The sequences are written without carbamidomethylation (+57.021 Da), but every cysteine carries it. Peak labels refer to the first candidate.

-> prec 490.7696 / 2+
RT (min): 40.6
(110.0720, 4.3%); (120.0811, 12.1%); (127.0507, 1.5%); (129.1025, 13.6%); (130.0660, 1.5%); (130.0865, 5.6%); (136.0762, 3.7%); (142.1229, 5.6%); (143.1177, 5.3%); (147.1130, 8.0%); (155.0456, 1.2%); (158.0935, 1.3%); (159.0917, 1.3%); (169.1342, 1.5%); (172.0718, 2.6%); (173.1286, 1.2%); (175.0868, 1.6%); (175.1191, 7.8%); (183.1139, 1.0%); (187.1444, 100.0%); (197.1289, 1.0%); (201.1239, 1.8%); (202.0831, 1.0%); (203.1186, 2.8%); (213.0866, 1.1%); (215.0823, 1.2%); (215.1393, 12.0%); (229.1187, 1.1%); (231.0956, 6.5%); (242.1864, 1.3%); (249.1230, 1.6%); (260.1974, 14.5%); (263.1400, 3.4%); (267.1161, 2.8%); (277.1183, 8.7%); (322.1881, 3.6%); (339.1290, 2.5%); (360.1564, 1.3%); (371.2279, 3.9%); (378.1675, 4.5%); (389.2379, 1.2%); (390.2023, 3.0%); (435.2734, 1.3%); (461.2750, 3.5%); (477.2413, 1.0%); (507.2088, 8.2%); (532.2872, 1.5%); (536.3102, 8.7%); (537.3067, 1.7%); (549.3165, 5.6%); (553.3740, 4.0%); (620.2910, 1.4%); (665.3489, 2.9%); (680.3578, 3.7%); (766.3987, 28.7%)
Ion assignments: 147.1130 y1, 260.1974 y2, 389.2379 y3, 536.3102 y4, 665.3489 y5, 766.3987 y6, 215.1393 b2, 129.1025 y1-18, 130.0865 y1-17, 242.1864 y2-18, 371.2279 y3-18, 197.1289 b2-18, 187.1444 a2, 213.0866 int(TE-18), 231.0956 int(TE), 249.1230 int(EF-28), 277.1183 int(EF), 360.1564 int(TEF-18), 378.1675 int(TEF), 390.2023 int(FEL), 507.2088 int(TEFE), 120.0811 imm F
Candidate: TITEFELK [firm, 99%]
Mods: none | Molecular formula: C45H73N9O15 | Calculated mass: 979.5226 Da | Intensity explained: 74% | Bonds covered: 6 of 7 | Protein match: Extracellular matrix organizing protein FRAS1 (FRAS1, Q86XX4) | Species: Homo sapiens

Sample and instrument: The origin of the sample is Homo sapiens. Enzyme: trypsin. Fragmentation by HCD.